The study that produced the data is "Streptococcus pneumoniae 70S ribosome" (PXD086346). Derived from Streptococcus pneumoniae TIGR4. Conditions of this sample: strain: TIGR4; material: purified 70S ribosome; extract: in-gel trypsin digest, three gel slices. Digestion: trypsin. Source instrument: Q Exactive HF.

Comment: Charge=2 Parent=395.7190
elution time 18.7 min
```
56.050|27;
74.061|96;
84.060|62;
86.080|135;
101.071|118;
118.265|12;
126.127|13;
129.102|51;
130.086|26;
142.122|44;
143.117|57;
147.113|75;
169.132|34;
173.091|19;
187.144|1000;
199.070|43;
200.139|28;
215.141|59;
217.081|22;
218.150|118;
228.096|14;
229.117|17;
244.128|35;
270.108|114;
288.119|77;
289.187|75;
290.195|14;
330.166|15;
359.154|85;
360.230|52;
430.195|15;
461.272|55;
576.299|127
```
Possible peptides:
- TLDTAAAK (near certain, 99%)
Mods: none; Formula: C33H59N9O13; Monoisotopic mass: 789.4232 Da; Matched intensity: 78%; Backbone bonds with an ion: 5 of 7; Protein's organism: Streptococcus pneumoniae; Measured neutral mass: 789.423 Da
Explained peaks:
ion	m/z
a(1)	74.061
y(1)-H2O	129.102
y(1)-NH3	130.086
y(1)	147.113
int(TA)	173.091
a(2)	187.144
int(DT-H2O)	199.070
y(2)-H2O	200.139
b(2)	215.141
int(DT)	217.081
y(2)	218.150
int(LD)	229.117
int(TAA)	244.128
int(DTA-H2O)	270.108
int(DTA)	288.119
y(3)	289.187
b(3)	330.166
int(DTAA)	359.154
y(5)	461.272
y(6)	576.299